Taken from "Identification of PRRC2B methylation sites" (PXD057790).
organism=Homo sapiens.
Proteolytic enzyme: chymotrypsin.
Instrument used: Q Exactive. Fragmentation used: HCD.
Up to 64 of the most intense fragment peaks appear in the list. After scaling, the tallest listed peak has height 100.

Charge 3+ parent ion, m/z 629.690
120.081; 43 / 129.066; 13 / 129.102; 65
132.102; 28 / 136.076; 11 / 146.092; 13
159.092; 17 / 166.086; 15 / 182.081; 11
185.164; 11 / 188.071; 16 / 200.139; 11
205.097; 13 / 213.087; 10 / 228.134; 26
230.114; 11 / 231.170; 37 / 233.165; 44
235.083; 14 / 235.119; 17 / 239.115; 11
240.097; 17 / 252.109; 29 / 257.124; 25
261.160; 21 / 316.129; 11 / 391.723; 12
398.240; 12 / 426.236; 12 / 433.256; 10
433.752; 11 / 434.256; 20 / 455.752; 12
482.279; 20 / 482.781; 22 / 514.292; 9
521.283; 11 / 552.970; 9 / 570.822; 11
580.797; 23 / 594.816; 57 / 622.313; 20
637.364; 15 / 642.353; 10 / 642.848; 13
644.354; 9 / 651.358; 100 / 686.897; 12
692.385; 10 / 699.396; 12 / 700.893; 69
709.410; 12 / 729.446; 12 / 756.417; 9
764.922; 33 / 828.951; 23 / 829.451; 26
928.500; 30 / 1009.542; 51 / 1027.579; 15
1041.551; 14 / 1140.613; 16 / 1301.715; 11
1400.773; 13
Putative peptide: FLKKPSETQELVQQVL (confidence 90%)
Modified residues: none; Formula: C86H143N21O26; Calculated monoisotopic mass: 1886.0513 Da; Share of listed intensity explained: 46%; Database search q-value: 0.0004; Observed mass: 1886.048 Da; Order not shown by the fragments: F1-L2, K3-E10
Peak identities:
651.358  b11^2
700.893  b12^2
594.816  b10^2
233.165  a2
120.081  immonium F
231.170  y2
764.922  b13^2
132.102  y1
829.451  b14^2 M+1
228.134  internal-VQ
257.124  internal-QQ
828.951  b14^2
261.160  b2
1400.773  b12
642.848  b11-17^2
200.139  internal-VQ-28
230.114  internal-TQ
1301.715  b11
642.353  b11-18^2
692.385  b12-17^2